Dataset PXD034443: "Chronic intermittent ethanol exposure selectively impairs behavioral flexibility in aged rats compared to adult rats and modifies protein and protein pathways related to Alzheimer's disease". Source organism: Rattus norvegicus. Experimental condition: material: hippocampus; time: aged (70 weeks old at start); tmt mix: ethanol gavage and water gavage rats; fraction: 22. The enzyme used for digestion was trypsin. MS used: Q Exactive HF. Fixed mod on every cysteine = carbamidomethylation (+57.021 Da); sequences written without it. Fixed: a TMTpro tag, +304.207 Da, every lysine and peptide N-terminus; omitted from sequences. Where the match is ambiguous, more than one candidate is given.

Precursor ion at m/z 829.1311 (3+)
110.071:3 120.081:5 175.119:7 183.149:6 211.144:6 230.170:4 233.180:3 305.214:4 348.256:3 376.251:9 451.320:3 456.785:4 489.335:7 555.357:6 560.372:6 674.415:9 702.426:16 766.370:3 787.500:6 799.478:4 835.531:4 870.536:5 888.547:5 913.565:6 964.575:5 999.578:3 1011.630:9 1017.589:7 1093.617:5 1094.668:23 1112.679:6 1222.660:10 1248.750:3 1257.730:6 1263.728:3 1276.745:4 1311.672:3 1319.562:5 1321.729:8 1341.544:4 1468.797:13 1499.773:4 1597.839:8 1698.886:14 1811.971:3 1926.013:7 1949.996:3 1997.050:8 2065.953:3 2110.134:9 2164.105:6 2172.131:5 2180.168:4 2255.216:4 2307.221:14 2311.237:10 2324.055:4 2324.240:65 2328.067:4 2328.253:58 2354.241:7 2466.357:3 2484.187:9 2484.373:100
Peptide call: ALANLTEFVEEEEVKR
Confidence in the match: very strong, 99%
Also possible: none
PTMs: only the fixed ones; Molecular formula: C98[13C]14H183N23[15N]4O35; Calculated mass: 2484.3721 Da; Precursor mass error: -0.3 ppm; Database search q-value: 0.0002; Protein match: Protein tyrosine phosphatase domain-containing protein 1 (Ptpdc1, A6J6Y8); Position in protein: 640-655; Observed mass: 2484.371 Da
Fragment assignments:
110.071 3 n/a
120.081 5 immonium F
175.119 7 y1+
183.149 6 n/a
211.144 6 n/a
230.170 4 n/a
233.180 3 n/a
305.214 4 cleaved tag
348.256 3 a1+
376.251 9 b1+
451.320 3 n/a
456.785 4 n/a
489.335 7 b2+
555.357 6 n/a
560.372 6 b3+
674.415 9 b4+
702.426 16 n/a
766.370 3 n/a
787.500 6 b5+
799.478 4 n/a
835.531 4 y4+
870.536 5 b6-H2O+
888.547 5 b6+
913.565 6 n/a
964.575 5 y5+
999.578 3 b7-H2O+
1011.630 9 n/a
1017.589 7 b7+
1093.617 5 y6+
1094.668 23 n/a
1112.679 6 n/a
1222.660 10 y7+
1248.750 3 n/a
1257.730 6 n/a
1263.728 3 b9+
1276.745 4 n/a
1311.672 3 n/a
1319.562 5 n/a
1321.729 8 y8+
1341.544 4 n/a
1468.797 13 y9+
1499.773 4 n/a
1597.839 8 y10+
1698.886 14 y11+
1811.971 3 y12+
1926.013 7 y13+
1949.996 3 n/a
1997.050 8 y14+
2065.953 3 n/a
2110.134 9 y15+
2164.105 6 n/a
2172.131 5 n/a
2180.168 4 n/a
2255.216 4 n/a
2307.221 14 n/a
2311.237 10 n/a
2324.055 4 n/a
2324.240 65 n/a
2328.067 4 n/a
2328.253 58 n/a
2354.241 7 n/a
2466.357 3 n/a
2484.187 9 n/a
2484.373 100 n/a